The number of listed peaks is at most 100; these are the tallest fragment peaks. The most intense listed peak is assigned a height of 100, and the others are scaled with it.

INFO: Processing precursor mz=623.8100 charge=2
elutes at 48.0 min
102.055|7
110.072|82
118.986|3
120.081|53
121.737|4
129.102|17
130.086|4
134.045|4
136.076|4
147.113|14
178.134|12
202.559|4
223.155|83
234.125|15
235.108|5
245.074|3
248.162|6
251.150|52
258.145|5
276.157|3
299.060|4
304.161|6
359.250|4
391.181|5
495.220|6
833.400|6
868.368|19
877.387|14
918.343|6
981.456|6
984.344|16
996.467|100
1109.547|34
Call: HLQYKWN(deam)EK (0.65); alternatively HLQ(deam)YKWNEK (0.25)
The site of the modification is ambiguous.
Protein: Dynein axonemal heavy chain 14 (DNAH14, Q0VDD8); Position in protein: 1103-1111; Species: Homo sapiens; Observed mass: 1245.605 Da
Peak labels, taking the likeliest candidate:
ion	m/z
immonium E	102.055
immonium H	110.072
y1-H2O	129.102
y1-NH3	130.086
immonium Y	136.076
y1	147.113
a2	223.155
b2	251.150
y2-H2O	258.145
y2	276.157
y3	391.181
y7	996.467
y8	1109.547

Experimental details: The material is from Homo sapiens. Sample conditions: strain: MCF7; material: cell line. The sample was digested using trypsin. Fragmented using HCD.